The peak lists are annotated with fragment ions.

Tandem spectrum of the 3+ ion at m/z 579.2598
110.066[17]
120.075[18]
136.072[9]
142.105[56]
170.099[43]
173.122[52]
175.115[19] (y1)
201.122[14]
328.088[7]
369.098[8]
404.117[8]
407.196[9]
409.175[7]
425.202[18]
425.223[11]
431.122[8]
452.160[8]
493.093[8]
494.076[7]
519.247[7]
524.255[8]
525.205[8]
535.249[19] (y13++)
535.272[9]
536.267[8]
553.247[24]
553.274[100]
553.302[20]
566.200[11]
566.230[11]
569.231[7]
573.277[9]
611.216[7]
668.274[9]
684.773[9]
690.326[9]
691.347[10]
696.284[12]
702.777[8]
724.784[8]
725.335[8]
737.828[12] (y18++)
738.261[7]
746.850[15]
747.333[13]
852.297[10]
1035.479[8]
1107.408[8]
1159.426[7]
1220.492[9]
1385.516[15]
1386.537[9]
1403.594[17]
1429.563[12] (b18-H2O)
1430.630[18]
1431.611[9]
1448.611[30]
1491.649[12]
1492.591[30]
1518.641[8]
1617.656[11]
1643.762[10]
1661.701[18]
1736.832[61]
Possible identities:
  FGGGSGFGGGGFGGGSFGGGR (low)

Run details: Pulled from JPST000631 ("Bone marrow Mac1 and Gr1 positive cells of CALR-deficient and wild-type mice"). Sample species: Mus musculus. Conditions of this sample: material: bone marrow Mac1+ Gr1+ cells; genotype: hematopoietic Calr knockout (Mx-cre;Calr f/-). Proteolysis: trypsin. The instrument was TripleTOF 5600.